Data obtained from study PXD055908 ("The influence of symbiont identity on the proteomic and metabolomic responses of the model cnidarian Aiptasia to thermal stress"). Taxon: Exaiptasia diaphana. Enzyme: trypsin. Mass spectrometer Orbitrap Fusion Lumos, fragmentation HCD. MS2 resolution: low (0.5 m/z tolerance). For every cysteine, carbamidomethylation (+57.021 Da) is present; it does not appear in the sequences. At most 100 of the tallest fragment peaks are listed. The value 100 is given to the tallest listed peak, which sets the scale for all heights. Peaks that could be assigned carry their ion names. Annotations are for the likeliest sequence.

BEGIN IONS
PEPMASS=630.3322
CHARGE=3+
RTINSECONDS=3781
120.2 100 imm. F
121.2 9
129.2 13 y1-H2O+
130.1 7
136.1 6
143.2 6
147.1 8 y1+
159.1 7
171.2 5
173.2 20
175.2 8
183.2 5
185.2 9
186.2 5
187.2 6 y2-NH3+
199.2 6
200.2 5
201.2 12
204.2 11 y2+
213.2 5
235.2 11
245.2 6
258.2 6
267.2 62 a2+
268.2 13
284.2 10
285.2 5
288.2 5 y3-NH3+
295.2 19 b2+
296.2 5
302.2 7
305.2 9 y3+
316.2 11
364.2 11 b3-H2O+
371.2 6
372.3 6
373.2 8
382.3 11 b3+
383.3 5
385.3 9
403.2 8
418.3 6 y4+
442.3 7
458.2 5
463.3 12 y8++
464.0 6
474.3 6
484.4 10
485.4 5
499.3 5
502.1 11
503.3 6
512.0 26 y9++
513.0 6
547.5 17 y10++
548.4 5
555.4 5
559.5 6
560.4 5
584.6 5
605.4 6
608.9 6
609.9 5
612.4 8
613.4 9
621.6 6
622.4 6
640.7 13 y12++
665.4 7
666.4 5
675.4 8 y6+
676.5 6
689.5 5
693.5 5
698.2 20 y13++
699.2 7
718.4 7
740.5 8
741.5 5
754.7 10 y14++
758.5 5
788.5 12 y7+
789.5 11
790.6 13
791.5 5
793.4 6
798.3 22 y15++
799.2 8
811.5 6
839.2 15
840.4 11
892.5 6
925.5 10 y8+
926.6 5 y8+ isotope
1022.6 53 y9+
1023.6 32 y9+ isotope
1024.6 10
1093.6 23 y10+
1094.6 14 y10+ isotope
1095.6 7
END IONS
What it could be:
  FFSIDSVAPHLQELTGK [99%]
Molecular formula: C87H133N21O26 | Theoretical neutral mass: 1887.9731 Da | Mass error: +0.9 ppm | Explained intensity: 50% | Bond coverage: 13 of 16 | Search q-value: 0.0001 | Residues the ladder does not order: S6-V7, Q12-E13